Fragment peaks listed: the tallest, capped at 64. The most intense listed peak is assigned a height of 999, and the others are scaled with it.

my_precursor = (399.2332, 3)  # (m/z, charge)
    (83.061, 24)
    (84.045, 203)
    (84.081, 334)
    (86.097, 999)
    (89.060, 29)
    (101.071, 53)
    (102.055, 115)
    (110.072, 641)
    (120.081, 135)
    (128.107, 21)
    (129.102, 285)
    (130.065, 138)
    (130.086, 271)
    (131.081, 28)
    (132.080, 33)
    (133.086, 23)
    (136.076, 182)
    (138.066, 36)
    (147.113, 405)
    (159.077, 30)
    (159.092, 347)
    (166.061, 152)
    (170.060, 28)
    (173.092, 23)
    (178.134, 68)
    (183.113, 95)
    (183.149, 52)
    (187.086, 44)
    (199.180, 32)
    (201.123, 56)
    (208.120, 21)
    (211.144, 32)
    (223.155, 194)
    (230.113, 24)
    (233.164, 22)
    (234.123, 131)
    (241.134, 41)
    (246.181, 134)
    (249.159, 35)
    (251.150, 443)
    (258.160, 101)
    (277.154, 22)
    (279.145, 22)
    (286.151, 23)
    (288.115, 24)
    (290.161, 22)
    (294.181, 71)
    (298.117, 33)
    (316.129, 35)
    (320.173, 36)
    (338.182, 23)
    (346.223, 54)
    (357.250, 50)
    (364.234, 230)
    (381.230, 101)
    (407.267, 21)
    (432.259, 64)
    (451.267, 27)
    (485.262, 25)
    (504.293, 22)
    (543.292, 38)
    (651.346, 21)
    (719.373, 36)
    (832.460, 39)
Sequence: LLHLSAQ(deam)WVK
Est. probability: 0.95
Also possible: n/a
Modified residues: deamidation on Q7
Chemical formula: C57H90N14O14
Calculated monoisotopic mass: 1194.6761 Da
Intensity explained: 69%
Backbone bonds with an ion: 6 of 9
Assignments: 84.08: immonium K-NH3 | 86.10: immonium L/I | 110.07: immonium H | 129.10: y1-H2O | 130.09: y1-NH3 | 131.08: int(SA-CO) | 147.11: y1 | 159.08: int(SA) | 159.09: immonium W | 183.11: int(LS-H2O) | 199.18: a2 | 201.12: int(LS) | 208.12: y3-NH3²⁺ | 223.16: int(LH-CO) | 246.18: y2 | 251.15: int(LH) | 316.13: int(Q(deam)W) | 320.17: int(HLS-H2O) | 338.18: int(HLS) | 346.22: b3-H2O | 364.23: b3 | 432.26: y3 | 451.27: int(LHLS) | 485.26: y8²⁺ | 543.29: y4-H2O | 719.37: y6 | 832.46: y7

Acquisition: The peptides result from digestion with trypsin. The spectra were recorded with HCD fragmentation.